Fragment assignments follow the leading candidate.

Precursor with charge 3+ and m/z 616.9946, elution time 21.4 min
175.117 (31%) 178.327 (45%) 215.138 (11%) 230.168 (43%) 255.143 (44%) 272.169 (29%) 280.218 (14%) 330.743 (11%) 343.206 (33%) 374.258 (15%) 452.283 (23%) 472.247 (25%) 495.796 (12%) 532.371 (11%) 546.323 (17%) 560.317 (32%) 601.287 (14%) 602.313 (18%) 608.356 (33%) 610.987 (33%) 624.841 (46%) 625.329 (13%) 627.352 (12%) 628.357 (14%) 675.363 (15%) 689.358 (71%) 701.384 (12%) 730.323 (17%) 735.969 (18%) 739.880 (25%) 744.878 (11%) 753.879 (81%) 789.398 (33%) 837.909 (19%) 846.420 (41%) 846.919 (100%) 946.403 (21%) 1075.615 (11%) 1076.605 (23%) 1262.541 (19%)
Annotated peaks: y1 +R = 175.117; y2 +P = 272.169; y3 +A = 343.206; y4 +E = 472.247; y5 +E = 601.287; y6 +E = 730.323; y8 +SE = 946.403; y11 +TSQ = 1262.541; b4 2+ = 452.283; b5 2+ +S = 495.796; b6 2+ +E = 560.317; b7 2+ +E = 624.841; b8 2+ +E = 689.358; b9 2+ +E = 753.879; b10 2+ +A = 789.398; y2-NH3 = 255.143; b9-H2O 2+ = 744.878; precursor-H2O 3+ = 610.987; whole tag = 230.168
Candidate: (tmt)-K(tmt)TSQSEEEEAPR (confidence 99%)
PTMs: a TMT 6/10/11-plex tag on the N-terminus and a TMT 6/10/11-plex tag on K1; Molecular formula: C71[13C]8H131N19[15N]2O29; Calculated mass: 1847.9631 Da; Error: -0.6 ppm; Intensity explained: 56%; Bond coverage: 9 of 11; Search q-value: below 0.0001; From protein: [F-actin]-monooxygenase MICAL3 (MICAL3, Q7RTP6); Taxon: Homo sapiens

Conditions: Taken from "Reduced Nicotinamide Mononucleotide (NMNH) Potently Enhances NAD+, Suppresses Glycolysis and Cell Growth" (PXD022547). Sample organism: Homo sapiens. Recorded for this sample: material: cultured cells. The proteins underwent trypsin digestion. The mass spectrometer used was Orbitrap Fusion Lumos, with HCD as the fragmentation method.